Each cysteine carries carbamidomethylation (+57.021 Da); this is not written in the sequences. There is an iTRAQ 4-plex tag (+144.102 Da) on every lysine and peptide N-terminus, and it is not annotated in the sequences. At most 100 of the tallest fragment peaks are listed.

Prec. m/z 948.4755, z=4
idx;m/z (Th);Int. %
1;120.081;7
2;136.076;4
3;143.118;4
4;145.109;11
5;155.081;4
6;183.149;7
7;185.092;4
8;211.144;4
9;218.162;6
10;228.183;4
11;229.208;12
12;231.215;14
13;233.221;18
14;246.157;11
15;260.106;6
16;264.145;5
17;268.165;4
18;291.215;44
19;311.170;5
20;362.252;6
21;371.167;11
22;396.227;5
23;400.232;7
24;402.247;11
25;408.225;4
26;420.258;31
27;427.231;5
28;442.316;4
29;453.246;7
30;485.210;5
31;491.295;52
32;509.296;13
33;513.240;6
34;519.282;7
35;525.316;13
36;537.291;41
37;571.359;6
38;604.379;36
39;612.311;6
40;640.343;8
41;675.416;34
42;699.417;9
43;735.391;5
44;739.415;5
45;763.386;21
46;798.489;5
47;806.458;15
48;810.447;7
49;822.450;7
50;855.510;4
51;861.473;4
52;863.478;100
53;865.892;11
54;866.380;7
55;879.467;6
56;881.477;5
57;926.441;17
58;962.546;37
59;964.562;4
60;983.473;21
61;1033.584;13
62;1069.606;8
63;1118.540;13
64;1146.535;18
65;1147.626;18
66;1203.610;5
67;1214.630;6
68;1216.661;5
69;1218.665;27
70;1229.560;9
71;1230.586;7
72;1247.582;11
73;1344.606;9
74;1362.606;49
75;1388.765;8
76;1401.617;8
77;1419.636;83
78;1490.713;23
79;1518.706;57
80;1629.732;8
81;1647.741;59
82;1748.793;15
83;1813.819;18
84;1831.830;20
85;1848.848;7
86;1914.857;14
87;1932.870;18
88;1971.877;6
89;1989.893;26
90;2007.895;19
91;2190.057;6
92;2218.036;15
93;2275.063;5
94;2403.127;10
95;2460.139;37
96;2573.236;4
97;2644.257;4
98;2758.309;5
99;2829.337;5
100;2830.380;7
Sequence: TPGHPEYGYTDGVETTTGPLGQGIANAVGMALAEK
Conf.: almost certain
PTMs: only the fixed ones | Molecular formula: C160[13C]6H260N42[15N]2O55S | Monoisotopic mass: 3789.8763 Da | Matched intensity: 80% | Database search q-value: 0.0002 | Protein match: Transketolase (tkt, A0A1D3I9P0) | Position in protein: 94-128
Fragment annotation: 863.478 = y7 | 1419.636 = b12 | 1647.741 = b14 | 1518.706 = b13 | 491.295 = y3 | 1362.606 = b11 | 291.215 = y1 | 537.291 = b4 | 962.546 = y8 | 2460.139 = b23 | 604.379 = y4 | 675.416 = y5 | 420.258 = y2 | 1218.665 = y11 | 1989.893 = b18-H2O | 1490.713 = a13 | 763.386 = b6 | 983.473 = b8 | 1831.830 = b16-H2O | 2007.895 = b18 | 1147.626 = y10 | 1146.535 = b9 | 1932.870 = b17-H2O | 926.441 = b7 | 1748.793 = b15 | 2218.036 = b20 | 806.458 = y6 | 1118.540 = a9 | 1033.584 = y9 | 509.296 = a4 | 865.892 = b15-H2O²⁺ | 1247.582 = b10 | 402.247 = y2-H2O | 145.109 = tag ion | 246.157 = b1 | 2403.127 = b22 | 1344.606 = b11-H2O | 1401.617 = b12-H2O | 1629.732 = b14-H2O | 1388.765 = y13 | 453.246 = internal PLGQG | 1230.586 = b23²⁺ | 183.149 = internal PL-CO | 519.282 = b4-H2O | 400.232 = b3 | 218.162 = a1 | 2190.057 = a20 | 260.106 = internal GMA | 735.391 = a6 | 2758.309 = b26 | 2829.337 = b27 | 2275.063 = b21 | 396.227 = internal PLGQ | 155.081 = internal PG | 268.165 = internal GPL | 2644.257 = b25 | 136.076 = imm Y | 2573.236 = b24 | 211.144 = internal PL

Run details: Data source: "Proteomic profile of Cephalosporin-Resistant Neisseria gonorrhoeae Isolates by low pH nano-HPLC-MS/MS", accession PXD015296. In terms of species, the sample is from Neisseria gonorrhoeae. Sample details: material: cells; medium: GC agar; time: 20 h growth; extract: whole-cell lysate, tryptic peptides; itraq channels: reference strain ATCC 49226 (114) and three cephalosporin-resistant clinical isolates (115, 116, 117). The peptides result from digestion with trypsin. Mass spectrometer: Q Exactive.